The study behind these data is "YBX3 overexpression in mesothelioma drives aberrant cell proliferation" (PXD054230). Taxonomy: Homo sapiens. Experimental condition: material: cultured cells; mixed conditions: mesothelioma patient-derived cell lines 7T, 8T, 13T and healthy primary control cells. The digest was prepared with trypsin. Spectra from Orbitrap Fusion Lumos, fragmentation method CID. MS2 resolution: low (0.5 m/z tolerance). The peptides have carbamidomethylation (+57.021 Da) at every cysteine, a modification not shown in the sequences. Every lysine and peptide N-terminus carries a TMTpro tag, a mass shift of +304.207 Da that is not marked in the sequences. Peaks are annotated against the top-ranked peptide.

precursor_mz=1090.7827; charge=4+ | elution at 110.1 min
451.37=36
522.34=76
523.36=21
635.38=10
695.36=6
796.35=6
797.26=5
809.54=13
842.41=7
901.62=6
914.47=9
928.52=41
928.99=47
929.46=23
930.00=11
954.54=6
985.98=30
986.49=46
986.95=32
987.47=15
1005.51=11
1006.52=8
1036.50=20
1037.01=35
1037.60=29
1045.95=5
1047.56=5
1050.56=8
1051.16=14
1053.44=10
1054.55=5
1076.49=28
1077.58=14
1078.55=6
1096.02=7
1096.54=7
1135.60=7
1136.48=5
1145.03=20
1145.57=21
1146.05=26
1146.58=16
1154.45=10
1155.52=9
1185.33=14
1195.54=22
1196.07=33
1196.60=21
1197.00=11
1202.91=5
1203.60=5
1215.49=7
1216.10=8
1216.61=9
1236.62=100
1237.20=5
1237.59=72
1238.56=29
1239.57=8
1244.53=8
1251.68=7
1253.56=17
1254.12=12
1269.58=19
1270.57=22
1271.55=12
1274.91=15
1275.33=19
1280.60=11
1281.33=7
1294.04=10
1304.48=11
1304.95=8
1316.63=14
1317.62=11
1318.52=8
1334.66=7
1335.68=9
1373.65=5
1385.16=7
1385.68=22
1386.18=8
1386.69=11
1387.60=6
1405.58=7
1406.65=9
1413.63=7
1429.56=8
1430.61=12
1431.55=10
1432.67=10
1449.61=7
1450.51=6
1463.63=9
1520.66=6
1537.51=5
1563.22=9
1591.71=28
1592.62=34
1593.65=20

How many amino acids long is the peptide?
32 residues long.

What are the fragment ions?
- y_1 +K, 451.37
- y_2 +A, 522.34
- y_3 +L, 635.38
- y_5 +SS, 809.54
- y_7 +DL, 1037.60
- y_14^2, 928.99
- y_15^2 +D, 986.49
- y_16^2 +T, 1037.01
- y_18^2 +VV, 1135.60
- y_19^2 +C, 1216.10
- y_20^2 +E, 1280.60
- y_22^2 +PL, 1385.68
- b_4, 842.41
- b_5 +Y, 1005.51
- b_6 +A, 1076.49
- b_7 +C, 1236.62
- b_10 +PEE, 1591.71
- b_16^2, 1145.03
- b_17^2 +T, 1195.54
- b_18^2 +D, 1253.56
- y_2 isotope, 523.36
- b_5 isotope, 1006.52
- b_6 isotope, 1077.58
- b_10 isotope, 1592.62

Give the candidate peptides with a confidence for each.
1. WYTSYACPEEPLECVVTDPSTLEQYDLSSLAK: 99%

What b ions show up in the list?
b4, b5, b6, b7, b10, b16, b17 and b18.

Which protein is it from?
Cation-independent mannose-6-phosphate receptor (IGF2R, P11717), residues 754 to 785.